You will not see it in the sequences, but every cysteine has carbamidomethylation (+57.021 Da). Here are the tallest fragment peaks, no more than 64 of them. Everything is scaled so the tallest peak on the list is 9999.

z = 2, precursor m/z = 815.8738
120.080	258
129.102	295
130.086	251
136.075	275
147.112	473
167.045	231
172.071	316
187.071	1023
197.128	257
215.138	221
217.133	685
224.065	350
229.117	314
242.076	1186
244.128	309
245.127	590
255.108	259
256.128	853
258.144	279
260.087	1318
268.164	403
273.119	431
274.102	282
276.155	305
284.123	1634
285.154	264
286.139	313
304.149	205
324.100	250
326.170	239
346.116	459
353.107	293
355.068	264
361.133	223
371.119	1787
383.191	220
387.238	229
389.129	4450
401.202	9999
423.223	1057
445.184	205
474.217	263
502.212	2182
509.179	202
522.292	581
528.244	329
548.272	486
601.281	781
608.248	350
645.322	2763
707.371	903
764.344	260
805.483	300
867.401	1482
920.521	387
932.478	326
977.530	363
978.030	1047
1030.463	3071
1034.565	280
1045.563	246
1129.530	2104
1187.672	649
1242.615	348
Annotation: 147.112 = y1, 276.155 = y2, 423.223 = y3, 522.292 = y4, 707.371 = y6, 867.401 = y7, 1030.463 = y8, 1129.530 = y9, 1242.615 = y10, 260.087 = b3, 389.129 = b4, 502.212 = b5, 601.281 = b6, 764.344 = b7, 129.102 = y1-H2O, 130.086 = y1-NH3, 258.144 = y2-H2O, 242.076 = b3-H2O, 371.119 = b4-H2O, 361.133 = a4, 474.217 = a5, 187.071 = int. GE, 274.102 = int. SGE, 285.154 = int. GQV, 324.100 = int. YC, 346.116 = int. CGQ, 445.184 = int. CGQV, 509.179 = int. YCGQ, 120.080 = Imm-F, 136.075 = Imm-Y
Putative IDs:
  [+27.9949]-SSGEIVYCGQVFEK (prob. 90%)
Molecular formula: C71H107N17O25S; Precursor mass error: -0.9 ppm; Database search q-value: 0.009; Organism: Homo sapiens; Residues the ladder does not order: S1-G3, G9-Q10

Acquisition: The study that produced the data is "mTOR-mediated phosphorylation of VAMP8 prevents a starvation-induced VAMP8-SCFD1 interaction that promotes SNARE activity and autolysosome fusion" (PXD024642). Sample species: Homo sapiens. Enzymatic digestion was performed using trypsin. Note that the data were acquired on LTQ Orbitrap with HCD fragmentation.